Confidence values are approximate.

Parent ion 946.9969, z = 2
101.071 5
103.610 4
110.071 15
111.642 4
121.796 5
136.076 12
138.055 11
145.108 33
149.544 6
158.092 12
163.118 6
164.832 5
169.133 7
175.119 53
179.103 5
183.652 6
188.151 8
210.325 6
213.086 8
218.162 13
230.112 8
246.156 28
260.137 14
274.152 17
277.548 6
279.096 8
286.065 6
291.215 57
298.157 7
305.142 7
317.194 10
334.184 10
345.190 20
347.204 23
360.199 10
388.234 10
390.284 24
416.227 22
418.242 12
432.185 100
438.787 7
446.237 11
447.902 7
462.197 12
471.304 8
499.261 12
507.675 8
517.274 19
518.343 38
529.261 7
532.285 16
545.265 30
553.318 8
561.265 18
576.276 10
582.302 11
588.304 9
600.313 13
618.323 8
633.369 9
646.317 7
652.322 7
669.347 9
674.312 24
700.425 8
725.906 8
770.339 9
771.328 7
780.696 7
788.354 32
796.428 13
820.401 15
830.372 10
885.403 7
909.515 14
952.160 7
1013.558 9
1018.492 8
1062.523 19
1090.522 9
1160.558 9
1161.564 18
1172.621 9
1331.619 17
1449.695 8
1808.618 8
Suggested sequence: [+144.1021]-DGDLENPVLYN[+0.9840]GAVK[+144.1021]
Posterior probability: 0.99
Chemical formula: C78[13C]6H133N19[15N]2O28; Monoisotopic mass: 1891.9771 Da; Error: +1.1 ppm; Explained intensity: 39%; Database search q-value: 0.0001; From protein: Endoplasmic reticulum resident protein 29 (Erp29, P57759); Position in protein: 125-139; Protein's organism: Mus musculus; Observed mass: 1891.979 Da; Order not fixed by the main ion series: G2-D3, G12-A13
Interpreted peaks:
136.076 → immonium Y
145.108 → cleaved tag
260.137 → b1
291.215 → y1
390.284 → y2
432.185 → b3
517.274 → a4
518.343 → y4
545.265 → b4
553.318 → y9^2+
588.304 → int(PVLYN[+0.9840])
633.369 → y5
646.317 → a5
674.312 → b5
770.339 → b6-18
771.328 → b6-17
788.354 → b6
796.428 → y6
885.403 → b7
909.515 → y7

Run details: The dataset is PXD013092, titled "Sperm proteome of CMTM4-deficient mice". The sample under study is from Mus musculus. The sample: material: sperm; itraq mix: Cmtm4 knockout and wild type. Digestion: trypsin. Instrument = Q Exactive.